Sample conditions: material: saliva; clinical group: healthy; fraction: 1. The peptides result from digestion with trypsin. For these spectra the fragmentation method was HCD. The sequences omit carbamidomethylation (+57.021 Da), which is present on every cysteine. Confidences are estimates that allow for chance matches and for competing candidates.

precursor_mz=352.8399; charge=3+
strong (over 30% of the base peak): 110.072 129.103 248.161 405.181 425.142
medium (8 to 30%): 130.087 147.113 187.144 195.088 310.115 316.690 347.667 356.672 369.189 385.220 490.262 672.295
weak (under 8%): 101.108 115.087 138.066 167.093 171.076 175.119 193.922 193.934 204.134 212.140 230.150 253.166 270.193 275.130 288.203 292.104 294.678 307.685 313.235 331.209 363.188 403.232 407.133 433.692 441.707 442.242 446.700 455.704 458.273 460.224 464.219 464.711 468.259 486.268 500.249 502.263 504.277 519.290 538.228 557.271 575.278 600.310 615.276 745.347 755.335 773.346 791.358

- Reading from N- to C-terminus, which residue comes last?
  Lysine, i.e. K.

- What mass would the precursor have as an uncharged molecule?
  Evaluating 3 × (m/z − 1.00728) gives 1055.498 Da.

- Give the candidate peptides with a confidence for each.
  1) HGDDLRN[+0.9840]TK [very strong]

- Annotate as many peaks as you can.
  147.113 -> y1, 248.161 -> y2, 363.188 -> y3, 519.290 -> y4, 316.690 -> y5(2+), 460.224 -> y8(2+), 195.088 -> b2, 310.115 -> b3, 425.142 -> b4, 538.228 -> b5, 347.667 -> b6(2+), 405.181 -> b7(2+), 455.704 -> b8(2+), 129.103 -> y1-H2O, 130.087 -> y1-NH3, 230.150 -> y2-H2O, 502.263 -> y4-NH3, 307.685 -> y5-H2O(2+), 292.104 -> b3-H2O, 407.133 -> b4-H2O, 446.700 -> b8-H2O(2+), 167.093 -> a2, 270.193 -> int. LR, 385.220 -> int. DLR, 486.268 -> int. LRN[+0.9840]T, 500.249 -> int. DDLR, 101.108 -> K immonium, 110.072 -> H immonium

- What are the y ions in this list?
  y1, y2, y3, y4, y5 and y8.

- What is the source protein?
  Keratin, type II cytoskeletal 75 (KRT75, O95678), residues 356 to 364; number of other genes with the same peptide: 6.

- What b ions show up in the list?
  b2, b3, b4, b5, b6, b7 and b8.